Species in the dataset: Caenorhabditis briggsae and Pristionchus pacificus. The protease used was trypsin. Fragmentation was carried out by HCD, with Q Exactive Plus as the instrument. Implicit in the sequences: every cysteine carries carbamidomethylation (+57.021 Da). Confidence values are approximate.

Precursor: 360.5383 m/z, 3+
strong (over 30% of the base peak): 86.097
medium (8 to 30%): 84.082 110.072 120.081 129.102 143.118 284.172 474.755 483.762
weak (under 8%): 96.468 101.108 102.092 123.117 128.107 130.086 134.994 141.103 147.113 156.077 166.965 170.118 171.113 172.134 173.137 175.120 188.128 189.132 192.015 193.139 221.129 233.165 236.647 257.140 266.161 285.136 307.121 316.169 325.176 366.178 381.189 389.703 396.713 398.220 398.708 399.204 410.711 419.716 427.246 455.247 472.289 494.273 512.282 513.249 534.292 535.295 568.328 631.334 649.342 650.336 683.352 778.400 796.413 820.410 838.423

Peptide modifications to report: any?
No, none.

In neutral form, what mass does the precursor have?
M = (m/z − 1.00728) × 3 = 1078.593 Da.

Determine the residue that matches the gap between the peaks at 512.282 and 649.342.
The separation is 137.060, consistent with histidine (H) at residue mass 137.059.

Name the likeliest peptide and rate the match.
LGLFHLDHK 99%

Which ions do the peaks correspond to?
147.113 y1; 284.172 y2; 512.282 y4; 649.342 y5; 325.176 y5²⁺; 796.413 y6; 398.708 y6²⁺; 455.247 y7²⁺; 483.762 y8²⁺; 171.113 b2; 568.328 b5; 129.102 y1-H2O; 130.086 y1-NH3; 266.161 y2-H2O; 381.189 y3-H2O; 494.273 y4-H2O; 631.334 y5-H2O; 316.169 y5-H2O²⁺; 778.400 y6-H2O; 389.703 y6-H2O²⁺; 474.755 y8-H2O²⁺; 143.118 a2; 257.140 int FH-CO; 285.136 int FH; 366.178 int HLD; 398.220 int LFH; 513.249 int FHLD; 84.082 imm. K-NH3; 86.097 imm. L/I; 101.108 imm. K; 110.072 imm. H; 120.081 imm. F

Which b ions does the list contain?
b2 and b5.

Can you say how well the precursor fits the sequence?
With a calculated m/z of 360.5381, the error comes to +0.7 ppm.